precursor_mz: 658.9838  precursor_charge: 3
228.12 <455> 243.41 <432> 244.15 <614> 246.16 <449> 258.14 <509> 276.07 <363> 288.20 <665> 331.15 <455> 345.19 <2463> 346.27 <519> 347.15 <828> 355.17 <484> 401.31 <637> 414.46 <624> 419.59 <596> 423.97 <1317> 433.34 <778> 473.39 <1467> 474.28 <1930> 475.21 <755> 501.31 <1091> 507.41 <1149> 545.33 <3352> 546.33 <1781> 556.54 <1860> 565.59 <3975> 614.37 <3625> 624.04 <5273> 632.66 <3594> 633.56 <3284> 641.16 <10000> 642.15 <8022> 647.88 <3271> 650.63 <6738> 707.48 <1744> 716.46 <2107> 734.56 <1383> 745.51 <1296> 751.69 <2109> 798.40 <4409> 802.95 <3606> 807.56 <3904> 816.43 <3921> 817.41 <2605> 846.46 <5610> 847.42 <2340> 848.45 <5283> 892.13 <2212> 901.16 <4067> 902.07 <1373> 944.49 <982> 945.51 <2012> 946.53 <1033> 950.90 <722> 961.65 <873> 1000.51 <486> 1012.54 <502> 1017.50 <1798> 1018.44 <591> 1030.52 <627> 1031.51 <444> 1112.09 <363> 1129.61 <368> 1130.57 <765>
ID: VHAC(cam)IGGTSFVE(cam)DAEGLR
How sure: 50%
Next best: VHAC(cam)IGGTSFVED(cam)AEGLR, 25%; anything else, 25%
Neutral mass: 1973.930 Da
Labelled peaks, assuming the first: 288.20 is y2; 345.19 is y3; 474.28 is y4; 545.33 is y5; 846.46 is y7; 423.97 is y7++; 945.51 is y8; 473.39 is y8++; 641.16 is y11++; 1030.52 is b10; 1129.61 is b11; 565.59 is b11++; 751.69 is b14++; 901.16 is b17++; 745.51 is y14-H2O++; 433.34 is b9-H2O++; 1012.54 is b10-H2O; 556.54 is b11-H2O++; 892.13 is b17-H2O++; 475.21 is y4 isotope; 847.42 is y7 isotope; 946.53 is y8 isotope; 1031.51 is b10 isotope

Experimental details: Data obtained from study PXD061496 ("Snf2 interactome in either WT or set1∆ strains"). Organism: Saccharomyces cerevisiae. Experimental condition: material: Snf2-GFP affinity purification; extract: GFP nanobody pull-down, in-gel trypsin digest. Protein digestion was performed with trypsin. Measurements were performed with Orbitrap Fusion as the instrument. Expect fragment mass errors of up to 0.5 m/z.